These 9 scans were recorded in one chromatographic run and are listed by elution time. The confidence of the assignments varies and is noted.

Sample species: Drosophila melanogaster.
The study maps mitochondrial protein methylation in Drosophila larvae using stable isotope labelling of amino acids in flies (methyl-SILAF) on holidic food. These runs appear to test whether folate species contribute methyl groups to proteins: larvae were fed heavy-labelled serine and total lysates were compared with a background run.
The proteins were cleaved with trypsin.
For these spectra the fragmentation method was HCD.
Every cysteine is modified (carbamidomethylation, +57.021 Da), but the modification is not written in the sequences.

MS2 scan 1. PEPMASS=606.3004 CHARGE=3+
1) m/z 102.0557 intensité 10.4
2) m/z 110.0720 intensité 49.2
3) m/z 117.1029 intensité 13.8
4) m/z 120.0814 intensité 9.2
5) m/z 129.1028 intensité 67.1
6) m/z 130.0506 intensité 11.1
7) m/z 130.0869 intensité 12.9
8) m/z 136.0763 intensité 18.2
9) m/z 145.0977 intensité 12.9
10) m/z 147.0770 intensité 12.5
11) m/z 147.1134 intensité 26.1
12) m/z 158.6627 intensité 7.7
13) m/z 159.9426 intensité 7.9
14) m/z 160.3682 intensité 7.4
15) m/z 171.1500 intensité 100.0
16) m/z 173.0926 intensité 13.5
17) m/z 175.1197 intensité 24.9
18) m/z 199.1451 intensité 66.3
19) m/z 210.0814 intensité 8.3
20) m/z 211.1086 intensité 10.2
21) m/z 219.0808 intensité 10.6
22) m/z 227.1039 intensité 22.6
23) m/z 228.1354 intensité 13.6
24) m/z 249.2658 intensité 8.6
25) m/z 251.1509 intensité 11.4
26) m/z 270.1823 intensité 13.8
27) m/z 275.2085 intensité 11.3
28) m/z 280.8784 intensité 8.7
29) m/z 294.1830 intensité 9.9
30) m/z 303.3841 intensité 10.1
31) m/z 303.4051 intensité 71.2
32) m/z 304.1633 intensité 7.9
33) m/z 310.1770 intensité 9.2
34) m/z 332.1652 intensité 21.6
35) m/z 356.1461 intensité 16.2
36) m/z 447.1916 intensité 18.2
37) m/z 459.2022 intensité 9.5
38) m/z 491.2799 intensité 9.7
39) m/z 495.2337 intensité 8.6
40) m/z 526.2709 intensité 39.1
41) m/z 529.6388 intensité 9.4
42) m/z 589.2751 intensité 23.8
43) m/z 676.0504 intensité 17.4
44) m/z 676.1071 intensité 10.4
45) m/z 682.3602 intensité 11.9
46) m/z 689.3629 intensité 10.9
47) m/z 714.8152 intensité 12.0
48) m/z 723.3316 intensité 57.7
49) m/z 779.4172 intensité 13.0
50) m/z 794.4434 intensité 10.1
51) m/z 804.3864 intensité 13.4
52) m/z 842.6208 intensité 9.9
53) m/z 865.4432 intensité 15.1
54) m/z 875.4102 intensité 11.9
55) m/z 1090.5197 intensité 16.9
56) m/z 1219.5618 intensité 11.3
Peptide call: VVATPEETNADEQKER with an M+1 precursor (near certain, 99%)
Labelled peaks: y1 175.1197, y2 304.1633, y5 689.3629, y6 804.3864, y8++ 495.2337, y9 1090.5197, y10 1219.5618, y12++ 723.3316, b2 199.1451, b3 270.1823, y12-NH3++ 714.8152, a2 171.1500, int PEE 356.1461, E immonium 102.0557

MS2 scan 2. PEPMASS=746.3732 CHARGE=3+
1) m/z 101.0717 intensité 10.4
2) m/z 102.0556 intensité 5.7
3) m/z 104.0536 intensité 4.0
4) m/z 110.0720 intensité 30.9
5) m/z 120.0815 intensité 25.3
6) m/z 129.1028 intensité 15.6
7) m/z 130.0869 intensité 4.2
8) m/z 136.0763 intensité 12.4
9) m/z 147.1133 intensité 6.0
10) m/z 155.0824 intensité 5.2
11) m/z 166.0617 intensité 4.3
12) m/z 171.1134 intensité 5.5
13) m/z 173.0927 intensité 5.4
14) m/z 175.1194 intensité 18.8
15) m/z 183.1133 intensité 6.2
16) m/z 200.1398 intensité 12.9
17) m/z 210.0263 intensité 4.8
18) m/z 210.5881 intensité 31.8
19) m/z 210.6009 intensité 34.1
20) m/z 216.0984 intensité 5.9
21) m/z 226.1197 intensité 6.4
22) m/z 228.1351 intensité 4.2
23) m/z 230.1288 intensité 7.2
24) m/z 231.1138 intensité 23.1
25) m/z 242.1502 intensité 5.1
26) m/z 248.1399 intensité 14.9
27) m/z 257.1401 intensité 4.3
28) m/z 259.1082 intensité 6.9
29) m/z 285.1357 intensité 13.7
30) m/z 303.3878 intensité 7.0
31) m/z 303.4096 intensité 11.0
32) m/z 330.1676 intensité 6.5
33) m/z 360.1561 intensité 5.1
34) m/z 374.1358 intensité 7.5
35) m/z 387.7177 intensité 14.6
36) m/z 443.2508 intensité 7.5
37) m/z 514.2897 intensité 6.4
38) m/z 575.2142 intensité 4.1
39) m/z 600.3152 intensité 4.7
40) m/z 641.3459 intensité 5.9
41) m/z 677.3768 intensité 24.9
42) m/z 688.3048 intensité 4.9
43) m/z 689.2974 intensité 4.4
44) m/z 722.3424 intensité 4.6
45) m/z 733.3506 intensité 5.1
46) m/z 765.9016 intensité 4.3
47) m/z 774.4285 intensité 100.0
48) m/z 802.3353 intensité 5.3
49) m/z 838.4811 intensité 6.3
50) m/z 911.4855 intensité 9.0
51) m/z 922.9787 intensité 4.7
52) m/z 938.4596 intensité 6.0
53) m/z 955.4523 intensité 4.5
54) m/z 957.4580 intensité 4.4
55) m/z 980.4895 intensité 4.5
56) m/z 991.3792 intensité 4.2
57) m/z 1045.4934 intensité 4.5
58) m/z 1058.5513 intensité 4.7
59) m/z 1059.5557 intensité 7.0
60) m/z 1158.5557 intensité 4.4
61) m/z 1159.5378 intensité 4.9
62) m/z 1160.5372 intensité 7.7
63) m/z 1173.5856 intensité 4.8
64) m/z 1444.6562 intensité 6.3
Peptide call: QFDSN[Deamidated]IDKLDFHPPYNKR with an M+2 precursor (likely, 80%); or QFDSNIDKLDFHPPYNKR with an M+3 precursor (long shot, 5%)
The 1 Da shift has two readings: isotope or deamidation.
Labelled peaks, taking the likeliest candidate: y1 175.1194, y5 677.3768, y6 774.4285, y6++ 387.7177, y7 911.4855, y8 1058.5513, y9 1173.5856, y15++ 922.9787, y16++ 980.4895, b2-NH3 259.1082, b3-NH3 374.1358, b5-H2O 575.2142, b6-H2O 688.3048, b9-NH3 1045.4934, b10-H2O 1159.5378, b12-NH3 1444.6562, b12-H2O++ 722.3424, a1 101.0717, a2 248.1399, int FH-CO 257.1401, int FH 285.1357, int PPYNK 600.3152, H immonium 110.0720, F immonium 120.0815, Y immonium 136.0763, y8 iso1 1059.5557, b10-H2O iso1 1160.5372

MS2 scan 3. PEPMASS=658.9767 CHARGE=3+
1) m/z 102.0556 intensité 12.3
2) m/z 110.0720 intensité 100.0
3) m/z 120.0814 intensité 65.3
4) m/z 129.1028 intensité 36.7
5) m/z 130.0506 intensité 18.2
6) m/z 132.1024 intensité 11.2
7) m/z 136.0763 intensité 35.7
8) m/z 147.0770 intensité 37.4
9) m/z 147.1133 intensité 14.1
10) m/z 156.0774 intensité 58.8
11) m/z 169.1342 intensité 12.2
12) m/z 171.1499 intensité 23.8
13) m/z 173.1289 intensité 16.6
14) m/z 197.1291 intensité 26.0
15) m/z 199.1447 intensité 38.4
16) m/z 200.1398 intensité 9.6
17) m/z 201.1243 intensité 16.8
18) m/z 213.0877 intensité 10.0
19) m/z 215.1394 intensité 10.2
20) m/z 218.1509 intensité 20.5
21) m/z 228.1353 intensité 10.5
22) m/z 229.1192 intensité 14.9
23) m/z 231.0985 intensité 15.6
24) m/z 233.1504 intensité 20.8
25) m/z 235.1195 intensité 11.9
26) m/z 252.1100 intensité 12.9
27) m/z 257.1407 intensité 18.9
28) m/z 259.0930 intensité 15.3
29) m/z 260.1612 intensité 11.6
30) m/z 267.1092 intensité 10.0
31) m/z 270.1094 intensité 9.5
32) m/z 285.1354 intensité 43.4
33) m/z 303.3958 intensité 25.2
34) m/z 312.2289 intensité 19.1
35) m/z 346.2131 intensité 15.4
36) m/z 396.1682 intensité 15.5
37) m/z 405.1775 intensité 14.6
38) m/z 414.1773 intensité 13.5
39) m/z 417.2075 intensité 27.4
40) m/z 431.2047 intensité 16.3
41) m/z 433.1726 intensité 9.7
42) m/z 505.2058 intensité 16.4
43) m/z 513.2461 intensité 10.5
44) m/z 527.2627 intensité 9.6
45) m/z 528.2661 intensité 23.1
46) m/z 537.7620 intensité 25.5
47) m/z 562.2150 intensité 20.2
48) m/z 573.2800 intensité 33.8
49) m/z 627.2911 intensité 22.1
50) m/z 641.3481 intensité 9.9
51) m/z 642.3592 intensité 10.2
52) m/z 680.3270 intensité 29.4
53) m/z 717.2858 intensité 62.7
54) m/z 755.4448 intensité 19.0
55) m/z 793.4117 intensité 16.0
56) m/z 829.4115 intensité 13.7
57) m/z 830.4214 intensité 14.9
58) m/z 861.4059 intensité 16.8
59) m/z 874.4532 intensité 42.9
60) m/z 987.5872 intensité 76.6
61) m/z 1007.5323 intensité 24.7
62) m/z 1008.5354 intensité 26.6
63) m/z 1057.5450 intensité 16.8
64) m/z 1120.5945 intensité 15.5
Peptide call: [Formyl]-SLFHNPHVNALPDGYEH (likely, 75%); or S[Formyl]LFHNPHVNALPDGYEH (long shot, 5%)
The site of the modification is ambiguous.
Labelled peaks, taking the likeliest candidate: y1 156.0774, y4 505.2058, y6 717.2858, b2 229.1192, b4 513.2461, b5 627.2911, b7 861.4059, b7++ 431.2047, b9++ 537.7620, b10++ 573.2800, y2-H2O 267.1092, a2 201.1243, int PDG 270.1094, int PDGY 433.1726, int PDGYE 562.2150, E immonium 102.0556, H immonium 110.0720, F immonium 120.0814, Y immonium 136.0763

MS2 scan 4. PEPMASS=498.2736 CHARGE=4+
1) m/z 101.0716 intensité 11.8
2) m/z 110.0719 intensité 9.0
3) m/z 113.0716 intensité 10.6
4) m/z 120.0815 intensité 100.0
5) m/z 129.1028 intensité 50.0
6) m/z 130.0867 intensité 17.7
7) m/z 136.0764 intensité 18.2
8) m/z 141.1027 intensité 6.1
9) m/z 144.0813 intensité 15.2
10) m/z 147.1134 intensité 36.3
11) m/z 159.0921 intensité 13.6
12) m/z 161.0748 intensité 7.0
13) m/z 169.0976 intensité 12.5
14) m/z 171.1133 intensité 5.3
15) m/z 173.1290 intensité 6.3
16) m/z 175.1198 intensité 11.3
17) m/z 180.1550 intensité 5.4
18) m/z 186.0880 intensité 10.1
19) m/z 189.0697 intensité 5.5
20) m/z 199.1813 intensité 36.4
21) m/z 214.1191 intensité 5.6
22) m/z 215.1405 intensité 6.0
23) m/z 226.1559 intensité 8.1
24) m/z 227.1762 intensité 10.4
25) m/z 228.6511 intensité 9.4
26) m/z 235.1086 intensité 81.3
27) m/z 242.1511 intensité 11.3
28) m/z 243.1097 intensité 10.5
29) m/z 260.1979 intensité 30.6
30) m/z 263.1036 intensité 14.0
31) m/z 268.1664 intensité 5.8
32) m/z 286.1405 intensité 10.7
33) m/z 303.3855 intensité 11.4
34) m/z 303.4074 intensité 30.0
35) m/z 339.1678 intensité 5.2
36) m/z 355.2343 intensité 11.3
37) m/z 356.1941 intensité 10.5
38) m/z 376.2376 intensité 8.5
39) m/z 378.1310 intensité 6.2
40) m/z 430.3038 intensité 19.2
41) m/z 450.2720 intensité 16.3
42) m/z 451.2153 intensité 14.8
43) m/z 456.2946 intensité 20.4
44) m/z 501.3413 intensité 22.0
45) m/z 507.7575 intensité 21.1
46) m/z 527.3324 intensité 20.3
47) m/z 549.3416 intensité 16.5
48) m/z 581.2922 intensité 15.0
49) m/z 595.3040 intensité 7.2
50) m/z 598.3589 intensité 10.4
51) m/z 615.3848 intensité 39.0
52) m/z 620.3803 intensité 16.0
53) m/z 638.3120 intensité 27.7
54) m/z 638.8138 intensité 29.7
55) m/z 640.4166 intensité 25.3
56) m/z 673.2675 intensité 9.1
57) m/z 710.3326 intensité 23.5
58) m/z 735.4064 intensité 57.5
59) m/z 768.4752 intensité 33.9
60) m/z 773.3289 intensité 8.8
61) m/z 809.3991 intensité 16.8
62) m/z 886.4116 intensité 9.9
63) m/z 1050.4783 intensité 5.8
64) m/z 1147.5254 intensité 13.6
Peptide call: KPGMTRDDLFNVNAGIIK with an M+1 precursor (near certain, 99%)
Labelled peaks: y1 147.1134, y2 260.1979, y4 430.3038, y5 501.3413, y6 615.3848, b2 226.1559, b8++ 451.2153, b9++ 507.7575, b10++ 581.2922, b11++ 638.3120, y1-H2O 129.1028, y1-NH3 130.0867, y6-NH3 598.3589, int AGI 242.1511, int NAG 243.1097, int AGII 355.2343, int NAGI 356.1941, F immonium 120.0815, b11++ iso1 638.8138

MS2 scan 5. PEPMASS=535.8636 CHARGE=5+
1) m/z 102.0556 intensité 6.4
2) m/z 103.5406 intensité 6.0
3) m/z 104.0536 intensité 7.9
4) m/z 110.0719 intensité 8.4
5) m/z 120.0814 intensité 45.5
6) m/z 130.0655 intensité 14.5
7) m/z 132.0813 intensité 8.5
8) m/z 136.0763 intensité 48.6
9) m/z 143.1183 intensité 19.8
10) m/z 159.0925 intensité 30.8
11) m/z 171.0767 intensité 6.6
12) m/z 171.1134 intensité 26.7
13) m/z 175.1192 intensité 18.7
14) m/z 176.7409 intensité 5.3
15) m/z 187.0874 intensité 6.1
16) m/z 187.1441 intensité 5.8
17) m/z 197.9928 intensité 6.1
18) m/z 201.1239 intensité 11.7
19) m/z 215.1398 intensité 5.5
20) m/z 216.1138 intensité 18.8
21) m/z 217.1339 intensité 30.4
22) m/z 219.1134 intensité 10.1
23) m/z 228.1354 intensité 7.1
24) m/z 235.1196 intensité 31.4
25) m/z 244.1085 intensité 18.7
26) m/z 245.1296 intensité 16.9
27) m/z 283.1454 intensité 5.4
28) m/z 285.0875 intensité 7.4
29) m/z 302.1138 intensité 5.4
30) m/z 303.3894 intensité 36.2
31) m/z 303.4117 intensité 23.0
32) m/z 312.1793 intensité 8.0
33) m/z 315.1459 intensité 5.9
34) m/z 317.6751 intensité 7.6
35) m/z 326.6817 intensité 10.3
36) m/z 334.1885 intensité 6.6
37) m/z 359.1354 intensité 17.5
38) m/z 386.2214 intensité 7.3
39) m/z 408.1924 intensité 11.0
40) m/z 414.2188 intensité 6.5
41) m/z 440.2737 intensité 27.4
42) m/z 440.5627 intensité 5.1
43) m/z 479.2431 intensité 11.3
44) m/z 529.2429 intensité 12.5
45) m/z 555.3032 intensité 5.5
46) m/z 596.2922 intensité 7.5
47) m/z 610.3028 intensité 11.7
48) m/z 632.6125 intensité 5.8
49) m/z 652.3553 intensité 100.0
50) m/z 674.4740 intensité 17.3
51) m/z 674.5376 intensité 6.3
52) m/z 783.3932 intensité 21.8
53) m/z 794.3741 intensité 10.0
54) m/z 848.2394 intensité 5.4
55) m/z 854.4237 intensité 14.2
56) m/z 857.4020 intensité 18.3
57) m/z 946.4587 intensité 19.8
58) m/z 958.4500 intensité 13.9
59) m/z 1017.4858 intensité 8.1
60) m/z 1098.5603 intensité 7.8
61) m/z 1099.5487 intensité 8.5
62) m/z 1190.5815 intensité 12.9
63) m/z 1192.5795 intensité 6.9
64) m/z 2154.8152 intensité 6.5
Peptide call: VAGWDTPFPHVFEPFYMPDKHR with an M+2 precursor (near certain, 99%)
Labelled peaks: y1 175.1192, y2 312.1793, y3 440.2737, y4 555.3032, y5 652.3553, y5++ 326.6817, y6 783.3932, y7 946.4587, y9 1190.5815, b2 171.1134, b3 228.1354, b4 414.2188, b5 529.2429, y5-H2O++ 317.6751, a2 143.1183, a4 386.2214, int GW-CO 216.1138, int PF-CO 217.1339, int PH 235.1196, int GW 244.1085, int PF 245.1296, int WD 302.1138, int AGW 315.1459, int PHV 334.1885, int GWD 359.1354, int PFY 408.1924, int PFPH 479.2431, int PHVFE 610.3028, E immonium 102.0556, M immonium 104.0536, H immonium 110.0719, F immonium 120.0814, Y immonium 136.0763, W immonium 159.0925

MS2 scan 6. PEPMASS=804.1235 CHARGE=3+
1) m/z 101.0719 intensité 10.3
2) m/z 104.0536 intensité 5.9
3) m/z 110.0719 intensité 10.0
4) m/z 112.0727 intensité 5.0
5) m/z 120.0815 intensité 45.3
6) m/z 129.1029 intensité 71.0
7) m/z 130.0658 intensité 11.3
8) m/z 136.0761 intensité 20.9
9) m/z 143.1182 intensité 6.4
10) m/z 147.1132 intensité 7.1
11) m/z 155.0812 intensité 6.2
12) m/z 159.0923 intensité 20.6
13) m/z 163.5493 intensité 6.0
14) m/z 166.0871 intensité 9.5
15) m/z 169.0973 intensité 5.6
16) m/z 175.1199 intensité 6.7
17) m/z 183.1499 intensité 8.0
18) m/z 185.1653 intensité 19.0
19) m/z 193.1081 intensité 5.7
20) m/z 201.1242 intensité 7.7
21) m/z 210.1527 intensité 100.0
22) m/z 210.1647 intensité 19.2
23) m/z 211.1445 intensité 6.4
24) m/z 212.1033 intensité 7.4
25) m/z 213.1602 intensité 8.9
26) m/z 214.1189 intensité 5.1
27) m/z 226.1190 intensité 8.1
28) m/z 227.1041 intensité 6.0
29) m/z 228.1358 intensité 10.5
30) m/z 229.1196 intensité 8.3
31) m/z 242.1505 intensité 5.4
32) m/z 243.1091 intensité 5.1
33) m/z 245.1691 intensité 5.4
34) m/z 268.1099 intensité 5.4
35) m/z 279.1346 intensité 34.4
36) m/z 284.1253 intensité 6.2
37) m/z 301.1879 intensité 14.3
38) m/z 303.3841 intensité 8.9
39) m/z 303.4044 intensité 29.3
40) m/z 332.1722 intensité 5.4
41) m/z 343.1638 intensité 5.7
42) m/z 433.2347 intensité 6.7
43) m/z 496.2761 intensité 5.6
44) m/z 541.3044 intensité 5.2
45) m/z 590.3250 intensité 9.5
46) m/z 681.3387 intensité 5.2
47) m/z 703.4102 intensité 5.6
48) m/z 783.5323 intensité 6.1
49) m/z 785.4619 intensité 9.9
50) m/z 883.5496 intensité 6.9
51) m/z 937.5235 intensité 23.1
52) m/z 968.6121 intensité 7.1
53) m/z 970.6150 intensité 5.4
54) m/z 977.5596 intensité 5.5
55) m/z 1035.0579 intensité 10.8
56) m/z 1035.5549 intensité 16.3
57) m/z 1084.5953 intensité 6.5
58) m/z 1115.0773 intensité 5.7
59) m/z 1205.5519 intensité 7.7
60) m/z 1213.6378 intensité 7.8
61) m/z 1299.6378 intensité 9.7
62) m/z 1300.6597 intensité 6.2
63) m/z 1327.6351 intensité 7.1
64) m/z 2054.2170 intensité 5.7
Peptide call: VLKN[Deamidated]GLLSLEKEFPHILNSTR with an M+1 precursor (very likely, 90%)
Labelled peaks: y1 175.1199, y5 590.3250, y6 703.4102, y8 937.5235, y9 1084.5953, y10 1213.6378, y18++ 1035.0579, b2 213.1602, b5-NH3 496.2761, a2 185.1653, H immonium 110.0719, F immonium 120.0815, y18++ iso1 1035.5549

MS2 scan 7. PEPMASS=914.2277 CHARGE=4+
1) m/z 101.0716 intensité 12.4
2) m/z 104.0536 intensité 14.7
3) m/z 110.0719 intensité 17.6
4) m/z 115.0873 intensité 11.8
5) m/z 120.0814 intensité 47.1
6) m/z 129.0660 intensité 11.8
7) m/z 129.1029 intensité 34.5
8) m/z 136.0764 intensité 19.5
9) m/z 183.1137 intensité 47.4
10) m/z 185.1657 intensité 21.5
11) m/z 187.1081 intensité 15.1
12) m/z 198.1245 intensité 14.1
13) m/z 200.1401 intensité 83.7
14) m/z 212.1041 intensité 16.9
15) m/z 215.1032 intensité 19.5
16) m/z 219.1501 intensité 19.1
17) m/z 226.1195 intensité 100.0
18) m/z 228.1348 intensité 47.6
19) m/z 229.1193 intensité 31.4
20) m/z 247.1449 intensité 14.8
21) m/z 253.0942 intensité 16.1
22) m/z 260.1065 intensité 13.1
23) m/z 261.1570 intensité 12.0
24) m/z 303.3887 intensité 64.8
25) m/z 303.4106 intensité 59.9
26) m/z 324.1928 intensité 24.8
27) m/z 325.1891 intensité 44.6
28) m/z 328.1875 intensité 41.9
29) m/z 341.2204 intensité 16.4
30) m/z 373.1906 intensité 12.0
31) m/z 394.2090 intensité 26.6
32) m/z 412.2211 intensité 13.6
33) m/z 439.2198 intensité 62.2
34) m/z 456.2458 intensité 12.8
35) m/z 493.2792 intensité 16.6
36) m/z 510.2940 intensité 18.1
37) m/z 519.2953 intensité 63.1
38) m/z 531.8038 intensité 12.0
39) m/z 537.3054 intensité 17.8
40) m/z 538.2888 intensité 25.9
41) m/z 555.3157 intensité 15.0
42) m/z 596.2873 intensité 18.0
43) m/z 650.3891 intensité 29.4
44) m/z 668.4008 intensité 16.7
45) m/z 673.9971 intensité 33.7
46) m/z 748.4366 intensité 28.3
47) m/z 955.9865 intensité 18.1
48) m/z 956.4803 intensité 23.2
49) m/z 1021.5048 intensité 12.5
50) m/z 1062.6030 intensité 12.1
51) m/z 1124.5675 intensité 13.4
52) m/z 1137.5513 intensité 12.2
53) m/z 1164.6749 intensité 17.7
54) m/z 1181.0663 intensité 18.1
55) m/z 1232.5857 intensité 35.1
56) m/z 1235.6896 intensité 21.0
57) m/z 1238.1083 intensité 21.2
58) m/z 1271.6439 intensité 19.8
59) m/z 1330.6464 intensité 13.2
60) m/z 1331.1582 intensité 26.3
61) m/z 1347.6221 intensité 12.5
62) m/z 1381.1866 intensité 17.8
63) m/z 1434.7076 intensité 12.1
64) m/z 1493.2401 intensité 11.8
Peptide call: QVLDVLPQVSVISMTMPNKHYFNFDTKPFQK with an M+2 precursor (very likely, 85%); or QVLDVLPQ[Deamidated]VSVISMTMPNKHYFNFDTKPFQK with an M+1 precursor (long shot, 10%)
The 1 Da shift has two readings: isotope or deamidation.
Labelled peaks, taking the likeliest candidate: y4 519.2953, y6 748.4366, y9 1124.5675, y10 1271.6439, y11 1434.7076, y15++ 955.9865, y16++ 1021.5048, y18++ 1137.5513, y19++ 1181.0663, y22++ 1330.6464, b2 228.1348, b3 341.2204, b4 456.2458, b5 555.3157, b6 668.4008, y1-H2O 129.1029, b4-NH3 439.2198, b5-H2O 537.3054, b5-NH3 538.2888, b6-H2O 650.3891, a1 101.0716, a2 200.1401, int VS 187.1081, int PQ-CO 198.1245, int PN 212.1041, int DV 215.1032, int PQ 226.1195, int LD 229.1193, int PQV 325.1891, int VLD 328.1875, int PFQ 373.1906, int PQVS 412.2211, M immonium 104.0536, H immonium 110.0719, F immonium 120.0814, Y immonium 136.0764, y15++ iso1 956.4803, y22++ iso1 1331.1582

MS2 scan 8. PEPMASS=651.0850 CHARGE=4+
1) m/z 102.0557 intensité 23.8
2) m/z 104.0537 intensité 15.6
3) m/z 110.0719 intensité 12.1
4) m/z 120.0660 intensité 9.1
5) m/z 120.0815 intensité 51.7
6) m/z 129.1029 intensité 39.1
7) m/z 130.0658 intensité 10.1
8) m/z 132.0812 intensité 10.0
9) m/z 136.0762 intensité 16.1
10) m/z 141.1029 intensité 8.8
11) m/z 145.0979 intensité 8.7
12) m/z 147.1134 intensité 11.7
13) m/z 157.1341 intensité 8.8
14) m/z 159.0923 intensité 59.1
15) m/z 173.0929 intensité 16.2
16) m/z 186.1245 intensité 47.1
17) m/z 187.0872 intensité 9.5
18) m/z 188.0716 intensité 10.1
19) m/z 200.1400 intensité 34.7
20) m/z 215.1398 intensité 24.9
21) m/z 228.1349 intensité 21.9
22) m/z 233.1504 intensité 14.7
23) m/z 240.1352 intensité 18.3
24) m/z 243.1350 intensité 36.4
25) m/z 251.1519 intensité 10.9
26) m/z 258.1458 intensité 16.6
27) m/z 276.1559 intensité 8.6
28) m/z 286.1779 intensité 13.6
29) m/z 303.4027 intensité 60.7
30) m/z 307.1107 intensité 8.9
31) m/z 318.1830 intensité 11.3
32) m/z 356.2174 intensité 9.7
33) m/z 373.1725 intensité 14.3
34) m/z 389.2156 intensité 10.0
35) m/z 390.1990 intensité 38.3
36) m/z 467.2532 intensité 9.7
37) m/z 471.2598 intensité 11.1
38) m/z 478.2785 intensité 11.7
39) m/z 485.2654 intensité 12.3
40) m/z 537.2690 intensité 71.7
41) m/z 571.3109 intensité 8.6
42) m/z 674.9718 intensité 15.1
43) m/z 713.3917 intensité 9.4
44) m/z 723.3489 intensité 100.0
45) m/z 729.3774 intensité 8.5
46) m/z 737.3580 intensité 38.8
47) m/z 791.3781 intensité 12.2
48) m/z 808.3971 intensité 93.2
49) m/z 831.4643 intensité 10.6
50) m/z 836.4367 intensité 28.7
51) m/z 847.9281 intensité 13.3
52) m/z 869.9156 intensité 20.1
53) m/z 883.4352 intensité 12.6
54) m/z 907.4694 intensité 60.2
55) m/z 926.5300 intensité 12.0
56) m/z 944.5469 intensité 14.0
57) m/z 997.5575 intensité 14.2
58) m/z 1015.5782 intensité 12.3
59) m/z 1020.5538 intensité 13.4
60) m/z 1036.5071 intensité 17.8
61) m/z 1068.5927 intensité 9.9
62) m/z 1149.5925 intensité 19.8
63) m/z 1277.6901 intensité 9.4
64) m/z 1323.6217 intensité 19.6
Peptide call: NIIHGSDAVESAEKEIALWFNEK with an M+1 precursor (near certain, 99%)
Labelled peaks: y1 147.1134, y2 276.1559, y3 390.1990, y4 537.2690, y5 723.3489, y6 836.4367, y8 1020.5538, y9 1149.5925, y10 1277.6901, b2 228.1349, b4 478.2785, b7 737.3580, b8 808.3971, b9 907.4694, b10 1036.5071, b13 1323.6217, y1-H2O 129.1029, y2-H2O 258.1458, y3-NH3 373.1725, y3-NH3++ 187.0872, b8-NH3 791.3781, a2 200.1400, int EI-CO 215.1398, int EI 243.1350, int IH 251.1519, E immonium 102.0557, H immonium 110.0719, F immonium 120.0815, W immonium 159.0923

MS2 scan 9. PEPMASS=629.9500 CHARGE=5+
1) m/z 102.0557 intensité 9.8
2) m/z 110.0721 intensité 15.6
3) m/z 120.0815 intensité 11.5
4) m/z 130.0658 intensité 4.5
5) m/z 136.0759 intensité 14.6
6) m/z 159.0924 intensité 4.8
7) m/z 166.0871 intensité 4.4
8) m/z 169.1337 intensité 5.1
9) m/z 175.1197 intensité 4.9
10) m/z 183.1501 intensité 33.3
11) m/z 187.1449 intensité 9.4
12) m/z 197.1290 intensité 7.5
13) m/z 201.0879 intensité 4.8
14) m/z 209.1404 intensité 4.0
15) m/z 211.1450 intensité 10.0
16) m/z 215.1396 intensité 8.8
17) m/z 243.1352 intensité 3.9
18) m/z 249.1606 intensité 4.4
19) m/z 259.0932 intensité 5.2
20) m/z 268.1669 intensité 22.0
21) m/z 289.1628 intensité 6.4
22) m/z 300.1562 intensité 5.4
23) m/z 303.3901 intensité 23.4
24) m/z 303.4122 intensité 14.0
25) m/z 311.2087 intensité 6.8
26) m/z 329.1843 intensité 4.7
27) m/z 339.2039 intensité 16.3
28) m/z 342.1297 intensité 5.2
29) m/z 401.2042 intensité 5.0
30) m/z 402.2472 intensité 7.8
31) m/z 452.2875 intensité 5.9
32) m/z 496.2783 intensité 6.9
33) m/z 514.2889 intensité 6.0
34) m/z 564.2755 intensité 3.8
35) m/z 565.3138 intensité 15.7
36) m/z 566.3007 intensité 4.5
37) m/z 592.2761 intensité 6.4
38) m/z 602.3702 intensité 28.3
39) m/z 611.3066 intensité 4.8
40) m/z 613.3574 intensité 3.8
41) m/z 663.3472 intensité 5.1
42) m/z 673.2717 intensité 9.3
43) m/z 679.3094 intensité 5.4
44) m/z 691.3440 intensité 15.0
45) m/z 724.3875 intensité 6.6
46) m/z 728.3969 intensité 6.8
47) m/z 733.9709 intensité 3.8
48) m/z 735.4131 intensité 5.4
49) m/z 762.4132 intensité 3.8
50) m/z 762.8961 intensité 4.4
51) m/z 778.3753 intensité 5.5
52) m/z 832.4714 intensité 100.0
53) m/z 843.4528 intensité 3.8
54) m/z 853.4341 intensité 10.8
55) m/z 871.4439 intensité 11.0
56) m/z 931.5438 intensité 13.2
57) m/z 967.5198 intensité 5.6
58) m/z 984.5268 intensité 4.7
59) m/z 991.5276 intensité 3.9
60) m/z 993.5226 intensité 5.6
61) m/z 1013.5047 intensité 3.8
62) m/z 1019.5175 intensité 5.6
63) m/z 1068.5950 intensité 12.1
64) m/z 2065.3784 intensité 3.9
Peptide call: ITVAEVEEIVPIGALSPDEIHVPGIYINR with an M+2 precursor (very likely, 90%)
Labelled peaks: y1 175.1197, y2 289.1628, y3 402.2472, y4 565.3138, y6 735.4131, y7 832.4714, y8 931.5438, y9 1068.5950, b2 215.1396, b5 514.2889, b6 613.3574, b8 871.4439, b9 984.5268, b2-H2O 197.1290, b5-H2O 496.2783, b7-H2O 724.3875, b8-H2O 853.4341, a2 187.1449, a8 843.4528, int PI-CO 183.1501, int AE 201.0879, int PI 211.1450, int EI 243.1352, int EE 259.0932, int PIG 268.1669, int VAE 300.1562, int GALS 329.1843, int PIGA 339.2039, int PDE 342.1297, int TVAE 401.2042, int PIGAL 452.2875, int PDEIH 592.2761, int PDEIHV 691.3440, E immonium 102.0557, H immonium 110.0721, Y immonium 136.0759